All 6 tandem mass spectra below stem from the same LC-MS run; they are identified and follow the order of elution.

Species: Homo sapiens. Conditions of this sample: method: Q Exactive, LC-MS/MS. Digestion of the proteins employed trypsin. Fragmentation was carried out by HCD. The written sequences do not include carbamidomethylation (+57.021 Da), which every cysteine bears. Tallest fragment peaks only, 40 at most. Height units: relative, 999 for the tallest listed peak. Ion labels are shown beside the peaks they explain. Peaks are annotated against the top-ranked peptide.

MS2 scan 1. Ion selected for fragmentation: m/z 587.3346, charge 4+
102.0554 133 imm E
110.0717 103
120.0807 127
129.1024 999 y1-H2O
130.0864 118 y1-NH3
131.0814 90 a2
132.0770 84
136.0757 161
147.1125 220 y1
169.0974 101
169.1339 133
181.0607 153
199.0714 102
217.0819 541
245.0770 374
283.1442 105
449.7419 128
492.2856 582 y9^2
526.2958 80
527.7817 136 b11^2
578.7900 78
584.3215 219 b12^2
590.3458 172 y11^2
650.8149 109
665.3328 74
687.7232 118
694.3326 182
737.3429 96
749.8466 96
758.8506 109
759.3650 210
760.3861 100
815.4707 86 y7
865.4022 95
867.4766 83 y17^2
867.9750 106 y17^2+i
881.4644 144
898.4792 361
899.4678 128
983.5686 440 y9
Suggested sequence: SAKPTKPAASDLPVPAEGVRNIK
Match confidence: probable

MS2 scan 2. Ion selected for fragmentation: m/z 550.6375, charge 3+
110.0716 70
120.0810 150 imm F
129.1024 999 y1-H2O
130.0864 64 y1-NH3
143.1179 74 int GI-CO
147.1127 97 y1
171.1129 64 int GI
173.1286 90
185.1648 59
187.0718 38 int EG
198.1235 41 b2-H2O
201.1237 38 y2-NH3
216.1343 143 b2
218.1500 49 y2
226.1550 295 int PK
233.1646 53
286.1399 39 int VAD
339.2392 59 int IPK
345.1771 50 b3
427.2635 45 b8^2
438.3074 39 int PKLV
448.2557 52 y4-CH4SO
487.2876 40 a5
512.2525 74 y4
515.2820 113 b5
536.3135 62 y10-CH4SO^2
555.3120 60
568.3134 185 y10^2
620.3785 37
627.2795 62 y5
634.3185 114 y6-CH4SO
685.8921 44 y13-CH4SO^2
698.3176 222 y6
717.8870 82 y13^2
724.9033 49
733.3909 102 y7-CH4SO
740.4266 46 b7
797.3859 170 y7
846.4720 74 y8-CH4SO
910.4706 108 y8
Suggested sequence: SKEGIPKLVADFM(+15.99)AK
Match confidence: confident

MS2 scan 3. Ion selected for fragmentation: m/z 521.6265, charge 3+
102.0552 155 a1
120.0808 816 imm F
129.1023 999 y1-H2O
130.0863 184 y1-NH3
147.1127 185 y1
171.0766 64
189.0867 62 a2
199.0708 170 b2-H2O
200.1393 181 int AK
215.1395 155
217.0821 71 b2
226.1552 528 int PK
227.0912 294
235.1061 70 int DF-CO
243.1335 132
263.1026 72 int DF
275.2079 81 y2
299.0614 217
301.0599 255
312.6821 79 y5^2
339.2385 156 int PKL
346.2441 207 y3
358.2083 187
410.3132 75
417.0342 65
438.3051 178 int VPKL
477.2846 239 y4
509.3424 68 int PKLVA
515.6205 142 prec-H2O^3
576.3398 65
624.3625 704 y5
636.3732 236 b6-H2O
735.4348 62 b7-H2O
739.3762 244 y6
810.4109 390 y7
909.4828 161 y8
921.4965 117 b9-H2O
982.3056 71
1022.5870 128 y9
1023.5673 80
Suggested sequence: ESVPKLVADFMAKK
Match confidence: confident

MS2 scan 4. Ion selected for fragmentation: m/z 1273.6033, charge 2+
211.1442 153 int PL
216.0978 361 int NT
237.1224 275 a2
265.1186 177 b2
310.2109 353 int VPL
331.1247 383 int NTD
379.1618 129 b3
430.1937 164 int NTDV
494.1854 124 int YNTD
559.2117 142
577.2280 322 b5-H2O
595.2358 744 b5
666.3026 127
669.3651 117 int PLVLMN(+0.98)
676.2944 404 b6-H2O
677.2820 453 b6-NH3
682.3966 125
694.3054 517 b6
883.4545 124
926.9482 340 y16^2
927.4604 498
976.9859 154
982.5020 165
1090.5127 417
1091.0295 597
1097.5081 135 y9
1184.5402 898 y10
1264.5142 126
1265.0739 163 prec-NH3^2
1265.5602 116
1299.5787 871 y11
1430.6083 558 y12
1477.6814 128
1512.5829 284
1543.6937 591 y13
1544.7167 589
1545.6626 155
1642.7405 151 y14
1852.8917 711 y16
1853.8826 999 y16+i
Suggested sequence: TYNTDVPLVLMN(+0.98)SFNTDEDTKK
Match confidence: probable

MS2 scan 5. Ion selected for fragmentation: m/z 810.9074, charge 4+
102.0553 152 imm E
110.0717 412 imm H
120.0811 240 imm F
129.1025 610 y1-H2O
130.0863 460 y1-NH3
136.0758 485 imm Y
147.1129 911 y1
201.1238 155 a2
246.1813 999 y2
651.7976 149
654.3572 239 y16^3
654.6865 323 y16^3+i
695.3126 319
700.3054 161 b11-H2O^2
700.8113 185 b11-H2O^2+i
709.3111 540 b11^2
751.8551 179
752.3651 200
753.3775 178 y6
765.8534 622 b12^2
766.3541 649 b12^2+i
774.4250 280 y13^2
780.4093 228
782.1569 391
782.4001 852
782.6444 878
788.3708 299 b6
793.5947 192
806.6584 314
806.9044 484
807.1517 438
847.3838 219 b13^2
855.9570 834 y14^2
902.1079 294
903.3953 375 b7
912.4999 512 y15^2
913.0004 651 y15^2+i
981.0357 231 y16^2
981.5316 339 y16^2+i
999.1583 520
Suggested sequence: DIRCKDDEFTHLYTLIVRPDNTYEVK
Match confidence: probable

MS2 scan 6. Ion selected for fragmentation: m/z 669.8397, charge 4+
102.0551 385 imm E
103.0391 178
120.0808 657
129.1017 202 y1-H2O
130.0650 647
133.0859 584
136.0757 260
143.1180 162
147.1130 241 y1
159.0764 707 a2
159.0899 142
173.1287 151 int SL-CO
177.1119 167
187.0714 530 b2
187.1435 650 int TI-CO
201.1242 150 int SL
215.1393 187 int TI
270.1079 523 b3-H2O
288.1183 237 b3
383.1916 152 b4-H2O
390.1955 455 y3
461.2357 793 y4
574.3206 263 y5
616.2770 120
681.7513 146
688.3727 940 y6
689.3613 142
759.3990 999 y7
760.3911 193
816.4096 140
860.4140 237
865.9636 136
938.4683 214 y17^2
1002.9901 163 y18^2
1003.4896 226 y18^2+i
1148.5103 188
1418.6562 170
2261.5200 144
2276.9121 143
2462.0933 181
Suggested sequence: DATIASLEETNRTLTSDVANLANEK
Match confidence: probable